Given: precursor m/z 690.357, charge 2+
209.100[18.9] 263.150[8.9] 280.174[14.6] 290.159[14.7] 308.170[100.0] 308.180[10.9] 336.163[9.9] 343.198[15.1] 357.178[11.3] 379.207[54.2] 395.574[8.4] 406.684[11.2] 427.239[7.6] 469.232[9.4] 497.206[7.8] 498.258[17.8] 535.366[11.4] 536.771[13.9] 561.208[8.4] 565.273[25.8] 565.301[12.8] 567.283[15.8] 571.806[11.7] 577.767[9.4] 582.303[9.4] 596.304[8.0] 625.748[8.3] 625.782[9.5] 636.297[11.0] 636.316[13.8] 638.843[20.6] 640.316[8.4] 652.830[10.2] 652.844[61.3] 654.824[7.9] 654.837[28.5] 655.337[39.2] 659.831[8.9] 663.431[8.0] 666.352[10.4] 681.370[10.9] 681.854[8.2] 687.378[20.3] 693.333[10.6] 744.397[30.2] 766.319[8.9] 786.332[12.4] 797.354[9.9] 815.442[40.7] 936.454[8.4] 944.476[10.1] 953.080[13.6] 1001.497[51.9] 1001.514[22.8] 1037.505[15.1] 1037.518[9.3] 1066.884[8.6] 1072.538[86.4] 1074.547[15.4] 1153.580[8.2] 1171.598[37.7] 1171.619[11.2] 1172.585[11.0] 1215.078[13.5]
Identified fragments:
343.198,y4
687.378,y7 +SRT
744.397,y8 +G
815.442,y9 +A
944.476,y10 +E
1001.497,y11 +G
1072.538,y12 +A
536.771,y12^2+
1171.598,y13 +V
654.837,y14^2+ +H
209.100,b2 +AH
308.170,b3 +V
379.207,b4 +A
565.273,b6 +GE
636.316,b7 +A
693.333,b8 +G
936.454,b10 +SR
1037.518,b11 +T
596.304,b13^2+ +PG
652.844,b14^2+ +L
1153.580,y13-H2O
290.159,b3-H2O
280.174,a3
681.854,precursor-NH3^2+
357.178,internal VAGE
655.337,y14^2+ isotope
Candidate peptides:
  AHVAGEAGSRTPGLG [confident]
Mods: none | Formula: C57H94N20O20 | Theoretical neutral mass: 1378.6953 Da | Intensity explained: 63% | Bonds covered: 12 of 14 | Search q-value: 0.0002 | From protein: Inactive pancreatic lipase-related protein 1 (Pnliprp1, Q5BKQ4) | Taxon: Mus musculus | Order taken from the database: S9-R10, P12-G13

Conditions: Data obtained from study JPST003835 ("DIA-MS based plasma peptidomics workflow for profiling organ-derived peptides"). Species of origin: Mus musculus. Sample conditions: material: pancreas; extract: endogenous peptide extract. No protease was used to prepare these peptides. Analysis was carried out on timsTOF HT.